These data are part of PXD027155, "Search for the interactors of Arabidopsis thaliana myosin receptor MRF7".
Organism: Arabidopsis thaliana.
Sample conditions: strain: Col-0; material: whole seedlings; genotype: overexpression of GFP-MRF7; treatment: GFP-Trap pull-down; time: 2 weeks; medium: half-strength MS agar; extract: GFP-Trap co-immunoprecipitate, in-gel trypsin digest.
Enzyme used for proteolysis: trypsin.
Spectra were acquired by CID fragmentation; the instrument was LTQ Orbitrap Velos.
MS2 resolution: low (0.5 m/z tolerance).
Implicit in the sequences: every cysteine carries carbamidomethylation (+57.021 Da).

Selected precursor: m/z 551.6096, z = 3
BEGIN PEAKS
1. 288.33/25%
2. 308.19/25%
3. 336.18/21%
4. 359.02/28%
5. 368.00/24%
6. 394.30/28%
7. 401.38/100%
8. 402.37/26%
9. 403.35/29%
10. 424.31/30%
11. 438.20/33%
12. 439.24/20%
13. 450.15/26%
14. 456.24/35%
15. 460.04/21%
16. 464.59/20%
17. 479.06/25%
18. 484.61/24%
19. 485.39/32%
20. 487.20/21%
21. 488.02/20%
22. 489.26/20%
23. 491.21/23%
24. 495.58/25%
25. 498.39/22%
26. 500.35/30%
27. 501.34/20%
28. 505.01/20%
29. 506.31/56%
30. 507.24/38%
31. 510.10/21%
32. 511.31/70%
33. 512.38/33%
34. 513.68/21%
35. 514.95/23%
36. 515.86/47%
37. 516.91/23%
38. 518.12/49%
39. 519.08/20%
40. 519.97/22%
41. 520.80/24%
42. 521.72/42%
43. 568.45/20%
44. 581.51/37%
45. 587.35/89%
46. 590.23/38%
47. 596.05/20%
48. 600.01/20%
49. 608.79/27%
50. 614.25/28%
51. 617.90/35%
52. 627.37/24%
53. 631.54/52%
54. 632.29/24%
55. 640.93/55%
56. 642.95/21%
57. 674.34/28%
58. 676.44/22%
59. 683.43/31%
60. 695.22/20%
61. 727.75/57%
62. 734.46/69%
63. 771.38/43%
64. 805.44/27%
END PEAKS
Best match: EATATSASEAM[Oxidation]SVILR - 99%
PTMs: oxidation on M11; Molecular formula: C67H117N19O27S; Calculated mass: 1651.8087 Da; Share of listed intensity explained: 30%; Bond coverage: 10 of 15; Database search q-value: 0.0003
Peak identities:
401.38 → y3
587.35 → y5
511.31 → y9++
734.46 → y6
640.93 → y12++
590.23 → y11++
683.43 → b14++
500.35 → y4
614.25 → b7-H2O
805.44 → y7
402.37 → y3 13C
288.33 → y2
676.44 → y13++